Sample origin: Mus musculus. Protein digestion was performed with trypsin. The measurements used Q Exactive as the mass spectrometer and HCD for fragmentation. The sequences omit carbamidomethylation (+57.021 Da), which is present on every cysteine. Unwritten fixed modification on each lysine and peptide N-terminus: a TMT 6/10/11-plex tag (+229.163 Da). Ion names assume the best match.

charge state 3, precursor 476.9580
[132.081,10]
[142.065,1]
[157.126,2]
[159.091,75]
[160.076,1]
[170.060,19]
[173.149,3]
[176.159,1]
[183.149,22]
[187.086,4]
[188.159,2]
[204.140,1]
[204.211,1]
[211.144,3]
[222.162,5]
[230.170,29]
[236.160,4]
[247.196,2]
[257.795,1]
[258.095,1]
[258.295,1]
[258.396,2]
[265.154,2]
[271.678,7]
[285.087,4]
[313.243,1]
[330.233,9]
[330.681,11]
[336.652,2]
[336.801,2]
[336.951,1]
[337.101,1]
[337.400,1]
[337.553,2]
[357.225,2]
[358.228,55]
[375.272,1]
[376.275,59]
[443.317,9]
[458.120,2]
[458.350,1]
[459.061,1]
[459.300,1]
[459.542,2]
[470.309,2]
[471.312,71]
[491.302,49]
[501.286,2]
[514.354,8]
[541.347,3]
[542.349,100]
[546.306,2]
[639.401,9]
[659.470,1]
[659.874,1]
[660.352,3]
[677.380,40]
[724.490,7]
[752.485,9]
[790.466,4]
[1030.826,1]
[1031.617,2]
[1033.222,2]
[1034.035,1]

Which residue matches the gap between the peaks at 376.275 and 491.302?
A residue mass of 115.027, that of aspartate (D), matches the observed gap of 115.027.

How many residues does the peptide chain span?
A total of 8 residues.

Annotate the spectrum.
376.275  y1 +K
491.302  y2 +D
677.380  y3 +W
790.466  y4 +I
358.228  b1 +Q
471.312  b2 +L
542.349  b3 +A
639.401  b4 +P
752.485  b5 +I
660.352  y3-NH3
330.681  y3-NH3 2+
330.233  a1
443.317  a2
514.354  a3
724.490  a5
183.149  int. PI-CO
211.144  int. PI
159.091  imm W
230.170  cleaved tag

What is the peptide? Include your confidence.
QLAPIWDK (secure, 99%)

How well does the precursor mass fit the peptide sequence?
The m/z calculates to 476.9587, so the error is -1.4 ppm.

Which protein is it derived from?
Protein disulfide-isomerase (P4hb, P09103), residues 404 to 411.

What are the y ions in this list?
y1, y2, y3 and y4.

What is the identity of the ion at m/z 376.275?
The ion y1 gives the peak at m/z 376.275; it corresponds to the last residue (K), charge 1+.